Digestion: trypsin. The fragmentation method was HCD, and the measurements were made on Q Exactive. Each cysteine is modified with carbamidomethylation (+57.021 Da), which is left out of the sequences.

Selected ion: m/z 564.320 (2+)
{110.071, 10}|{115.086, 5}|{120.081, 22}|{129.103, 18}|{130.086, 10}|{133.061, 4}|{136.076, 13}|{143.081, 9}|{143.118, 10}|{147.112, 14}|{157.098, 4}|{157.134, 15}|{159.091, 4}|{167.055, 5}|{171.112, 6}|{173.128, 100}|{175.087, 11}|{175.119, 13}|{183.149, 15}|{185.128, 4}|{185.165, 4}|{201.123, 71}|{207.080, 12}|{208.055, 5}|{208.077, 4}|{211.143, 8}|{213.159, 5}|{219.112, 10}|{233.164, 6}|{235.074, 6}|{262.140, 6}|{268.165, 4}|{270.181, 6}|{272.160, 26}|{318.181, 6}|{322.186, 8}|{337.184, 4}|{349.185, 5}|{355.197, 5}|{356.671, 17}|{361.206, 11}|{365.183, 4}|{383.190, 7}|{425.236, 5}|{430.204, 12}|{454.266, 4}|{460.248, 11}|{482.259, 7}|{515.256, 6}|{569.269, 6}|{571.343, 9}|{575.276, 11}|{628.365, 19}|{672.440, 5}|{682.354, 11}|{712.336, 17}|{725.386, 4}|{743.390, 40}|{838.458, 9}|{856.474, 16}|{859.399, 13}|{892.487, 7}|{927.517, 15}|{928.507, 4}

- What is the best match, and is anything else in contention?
  SLALN[Deamidated]GPIVDK
Conf.: almost certain

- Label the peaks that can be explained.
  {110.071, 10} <?>|{115.086, 5} <?>|{120.081, 22} <?>|{129.103, 18} <y1-H2O+>|{130.086, 10} <y1-NH3+>|{133.061, 4} <?>|{136.076, 13} <?>|{143.081, 9} <?>|{143.118, 10} <?>|{147.112, 14} <y1+>|{157.098, 4} <?>|{157.134, 15} <int(LA-CO)>|{159.091, 4} <?>|{167.055, 5} <?>|{171.112, 6} <?>|{173.128, 100} <a2+>|{175.087, 11} <?>|{175.119, 13} <?>|{183.149, 15} <int(PI-CO)>|{185.128, 4} <int(LA)>|{185.165, 4} <int(IV-CO)>|{201.123, 71} <b2+>|{207.080, 12} <?>|{208.055, 5} <?>|{208.077, 4} <?>|{211.143, 8} <int(PI)>|{213.159, 5} <int(IV)>|{219.112, 10} <?>|{233.164, 6} <?>|{235.074, 6} <?>|{262.140, 6} <y2+>|{268.165, 4} <int(GPI)>|{270.181, 6} <?>|{272.160, 26} <b3+>|{318.181, 6} <?>|{322.186, 8} <?>|{337.184, 4} <?>|{349.185, 5} <?>|{355.197, 5} <?>|{356.671, 17} <?>|{361.206, 11} <y3+>|{365.183, 4} <?>|{383.190, 7} <int(LN[Deamidated]GP)>|{425.236, 5} <int(PIVD)>|{430.204, 12} <?>|{454.266, 4} <?>|{460.248, 11} <?>|{482.259, 7} <b5-H2O+>|{515.256, 6} <?>|{569.269, 6} <?>|{571.343, 9} <y5+>|{575.276, 11} <?>|{628.365, 19} <y6+>|{672.440, 5} <?>|{682.354, 11} <?>|{712.336, 17} <?>|{725.386, 4} <y7-H2O+>|{743.390, 40} <y7+>|{838.458, 9} <y8-H2O+>|{856.474, 16} <y8+>|{859.399, 13} <?>|{892.487, 7} <?>|{927.517, 15} <y9+>|{928.507, 4} <?>

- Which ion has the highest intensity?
  m/z 173.128 represents a2+, namely the first 2 residues (SL), charge 1+, minus CO.